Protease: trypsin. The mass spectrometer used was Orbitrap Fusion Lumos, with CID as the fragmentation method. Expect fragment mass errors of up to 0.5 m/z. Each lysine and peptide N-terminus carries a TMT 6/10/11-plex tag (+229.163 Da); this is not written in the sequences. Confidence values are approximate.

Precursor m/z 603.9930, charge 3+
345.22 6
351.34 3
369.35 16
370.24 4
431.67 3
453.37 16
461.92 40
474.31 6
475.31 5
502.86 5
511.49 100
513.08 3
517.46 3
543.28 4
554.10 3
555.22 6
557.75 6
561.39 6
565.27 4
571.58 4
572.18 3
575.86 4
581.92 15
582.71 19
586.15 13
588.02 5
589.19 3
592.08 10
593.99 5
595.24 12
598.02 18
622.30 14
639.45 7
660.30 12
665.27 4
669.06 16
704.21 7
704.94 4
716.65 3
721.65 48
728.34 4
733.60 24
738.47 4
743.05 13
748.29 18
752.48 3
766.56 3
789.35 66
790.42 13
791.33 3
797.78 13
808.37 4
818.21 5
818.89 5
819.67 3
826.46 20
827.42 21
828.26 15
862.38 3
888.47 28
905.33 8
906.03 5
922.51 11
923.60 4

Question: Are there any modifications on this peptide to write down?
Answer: No reportable modification.

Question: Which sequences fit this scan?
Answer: DESVEVPSVGGRPPR (99%)

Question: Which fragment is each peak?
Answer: 345.22 -> b1, 369.35 -> y3, 370.24 -> y3 iso1, 461.92 -> y9 2+, 474.31 -> b2, 511.49 -> y10 2+, 543.28 -> b3-H2O, 561.39 -> b3, 565.27 -> y5-NH3, 575.86 -> y11 2+, 586.15 -> b9 2+, 598.02 -> prec-H2O 3+, 622.30 -> y6-NH3, 639.45 -> y6, 660.30 -> b4, 669.06 -> y13 2+, 721.65 -> b12 2+, 733.60 -> y14 2+, 738.47 -> y7, 789.35 -> b5, 790.42 -> b5 iso1, 888.47 -> b6, 922.51 -> y9, 923.60 -> y9 iso1

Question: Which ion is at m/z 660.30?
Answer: The identity of the m/z 660.30 peak is b4: the first 4 residues (DESV), charge 1+.